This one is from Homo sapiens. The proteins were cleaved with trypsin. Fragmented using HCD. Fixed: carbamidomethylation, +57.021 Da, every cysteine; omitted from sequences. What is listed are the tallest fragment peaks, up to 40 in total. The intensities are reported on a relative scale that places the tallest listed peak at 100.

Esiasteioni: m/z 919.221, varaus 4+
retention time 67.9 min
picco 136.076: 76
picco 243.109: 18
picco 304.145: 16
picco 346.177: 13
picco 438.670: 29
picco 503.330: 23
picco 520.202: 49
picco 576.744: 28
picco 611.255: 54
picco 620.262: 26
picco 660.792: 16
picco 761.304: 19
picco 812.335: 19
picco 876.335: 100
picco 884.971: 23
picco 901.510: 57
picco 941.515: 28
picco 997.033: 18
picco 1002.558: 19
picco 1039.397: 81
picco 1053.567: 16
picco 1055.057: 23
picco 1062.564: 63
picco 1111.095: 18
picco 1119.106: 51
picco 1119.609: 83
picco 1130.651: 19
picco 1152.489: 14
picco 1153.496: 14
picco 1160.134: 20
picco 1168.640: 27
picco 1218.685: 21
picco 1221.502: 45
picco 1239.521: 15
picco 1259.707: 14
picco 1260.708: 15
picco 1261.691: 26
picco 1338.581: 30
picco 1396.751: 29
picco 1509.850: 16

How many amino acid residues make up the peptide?
Residues: 31.

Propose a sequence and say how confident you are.
RM(+15.99)PCAEDYLSVVLNQLCVLHEKTPVSDRVTK
Confidence: confident, 99%

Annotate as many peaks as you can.
136.076 -> imm. Y; 243.109 -> int. NQ; 304.145 -> b2+; 438.670 -> b7++; 503.330 -> y4+; 520.202 -> b8++; 576.744 -> b9++; 611.255 -> b10-H2O++; 620.262 -> b10++; 660.792 -> b11-H2O++; 761.304 -> b6+; 812.335 -> b7-CH4SO+; 876.335 -> b7+; 884.971 -> y15++; 901.510 -> y8+; 941.515 -> y16++; 997.033 -> y17-NH3++; 1002.558 -> y9+; 1039.397 -> b8+; 1053.567 -> y18-H2O++; 1062.564 -> y18++; 1119.106 -> y19++; 1119.609 -> y19++ iso1; 1130.651 -> y10+; 1152.489 -> b9+; 1153.496 -> b9+ iso1; 1160.134 -> y20-NH3++; 1168.640 -> y20++; 1221.502 -> b10-H2O+; 1239.521 -> b10+; 1261.691 -> y22++; 1338.581 -> b11+; 1396.751 -> y12+; 1509.850 -> y13+